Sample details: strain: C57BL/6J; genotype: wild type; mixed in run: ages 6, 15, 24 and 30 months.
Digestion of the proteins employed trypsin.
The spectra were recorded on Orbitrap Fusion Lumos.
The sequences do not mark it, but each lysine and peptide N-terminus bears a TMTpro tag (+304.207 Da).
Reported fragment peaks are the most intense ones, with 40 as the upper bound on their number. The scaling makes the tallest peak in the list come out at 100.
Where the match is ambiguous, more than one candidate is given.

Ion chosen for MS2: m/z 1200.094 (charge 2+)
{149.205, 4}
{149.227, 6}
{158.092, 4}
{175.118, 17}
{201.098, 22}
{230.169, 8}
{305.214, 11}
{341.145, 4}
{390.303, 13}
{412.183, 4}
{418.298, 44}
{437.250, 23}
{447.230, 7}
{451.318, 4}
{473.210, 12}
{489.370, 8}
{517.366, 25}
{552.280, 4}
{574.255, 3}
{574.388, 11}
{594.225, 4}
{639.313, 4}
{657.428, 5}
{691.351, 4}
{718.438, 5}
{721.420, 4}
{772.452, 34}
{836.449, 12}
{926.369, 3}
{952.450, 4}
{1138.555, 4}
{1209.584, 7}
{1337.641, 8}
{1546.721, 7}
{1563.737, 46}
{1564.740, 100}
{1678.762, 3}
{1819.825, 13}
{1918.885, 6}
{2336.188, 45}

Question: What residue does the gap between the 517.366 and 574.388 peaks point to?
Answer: It works out to 57.022, which fits glycine (G) (residue mass 57.021).

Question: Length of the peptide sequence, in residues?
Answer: Residues: 19.

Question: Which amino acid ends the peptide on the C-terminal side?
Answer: It is arginine (R).

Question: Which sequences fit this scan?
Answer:
#1 LVGM(ox)DPEQASVANQSDYVR - high

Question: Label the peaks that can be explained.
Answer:
- y1, 175.118
- y3, 437.250
- y4, 552.280
- y5, 639.313
- y8, 952.450
- y10, 1138.555
- y11, 1209.584
- y12, 1337.641
- y14, 1563.737
- y15, 1678.762
- b1, 418.298
- b2, 517.366
- b3, 574.388
- b4, 721.420
- b5, 836.449
- y1-17, 158.092
- y14-17, 1546.721
- b4-64, 657.428
- b5-64, 772.452
- a1, 390.303
- a2, 489.370
- intact tag, 305.214

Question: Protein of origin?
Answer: Palmitoyltransferase ZDHHC20 (Zdhhc20, Q5Y5T1), residues 311 to 329.

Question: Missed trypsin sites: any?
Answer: The peptide contains none.

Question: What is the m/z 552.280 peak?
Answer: Peak m/z 552.280 -> y4: the last 4 residues (DYVR), charge 1+.

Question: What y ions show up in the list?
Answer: y1, y3, y4, y5, y8, y10, y11, y12, y14 and y15.